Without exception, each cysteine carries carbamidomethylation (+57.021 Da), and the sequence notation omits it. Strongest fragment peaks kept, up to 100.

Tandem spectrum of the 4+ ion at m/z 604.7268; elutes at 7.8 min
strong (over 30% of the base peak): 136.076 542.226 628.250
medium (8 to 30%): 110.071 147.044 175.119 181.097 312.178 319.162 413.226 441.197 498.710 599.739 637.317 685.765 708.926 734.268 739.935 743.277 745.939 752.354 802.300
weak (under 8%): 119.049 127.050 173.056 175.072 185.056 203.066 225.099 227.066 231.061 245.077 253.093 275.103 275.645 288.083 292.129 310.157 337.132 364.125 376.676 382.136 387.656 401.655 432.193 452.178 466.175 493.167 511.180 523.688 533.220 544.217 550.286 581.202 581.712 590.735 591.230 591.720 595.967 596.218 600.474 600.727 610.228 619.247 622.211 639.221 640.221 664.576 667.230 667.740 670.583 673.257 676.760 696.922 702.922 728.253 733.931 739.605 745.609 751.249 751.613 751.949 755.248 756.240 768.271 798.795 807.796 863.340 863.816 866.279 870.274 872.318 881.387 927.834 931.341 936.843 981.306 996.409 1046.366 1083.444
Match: YQDHEEEDDGDSDEDSHTHR
Estimated confidence: secure, 99%
Mods: none; Formula: C94H130N30O46; Calculated monoisotopic mass: 2414.8755 Da; Protein match: Histidine rich calcium binding protein (Hrc, G5E8J6); Protein's organism: Mus musculus; Precursor neutral mass: 2414.878 Da; Residues whose order the peaks leave open: none
Marked peaks: 175.119 y1 | 312.178 y2 | 413.226 y3 | 550.286 y4 | 275.645 y4++ | 637.317 y5 | 319.162 y5++ | 376.676 y6++ | 881.387 y7 | 441.197 y7++ | 996.409 y8 | 498.710 y8++ | 1083.444 y9 | 542.226 y9++ | 599.739 y10++ | 628.250 y11++ | 685.765 y12++ | 743.277 y13++ | 807.796 y14++ | 872.318 y15++ | 936.843 y16++ | 670.583 y17+++ | 708.926 y18+++ | 751.613 y19+++ | 292.129 b2 | 544.217 b4 | 673.257 b5 | 337.132 b5++ | 802.300 b6 | 401.655 b6++ | 931.341 b7 | 466.175 b7++ | 1046.366 b8 | 523.688 b8++ | 581.202 b9++ | 667.230 b11++ | 310.157 y5-H2O++ | 432.193 y7-H2O++ | 533.220 y9-H2O++ | 590.735 y10-H2O++ | 591.230 y10-NH3++ | 619.247 y11-H2O++ | 676.760 y12-H2O++ | 734.268 y13-H2O++ | 798.795 y14-H2O++ | 927.834 y16-H2O++ | 275.103 b2-NH3 | 600.474 precursor-NH3++++ | 173.056 int(DG) | 175.072 int(DS-CO) | 185.056 int(DS-H2O) | 203.066 int(DS) | 225.099 int(SH) | 227.066 int(ED-H2O) | 231.061 int(DD) | 245.077 int(ED) | 253.093 int(DH) | 288.083 int(DDG) | 364.125 int(DHE-H2O) | 382.136 int(DHE) | 511.180 int(DHEE) | 110.071 Imm-H | 136.076 Imm-Y | 600.727 precursor-NH3++++ M+1 | 751.949 y19+++ M+1

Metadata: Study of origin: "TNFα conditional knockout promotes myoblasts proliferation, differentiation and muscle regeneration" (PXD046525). The sample was sourced from Mus musculus. Sample conditions: material: primary myoblasts; genotype: floxed control (Tnf flox); time: 2 days differentiation; extract: cytoplasmic protein fraction. The sample was digested using trypsin. Instrument: Orbitrap Exploris 480, HCD.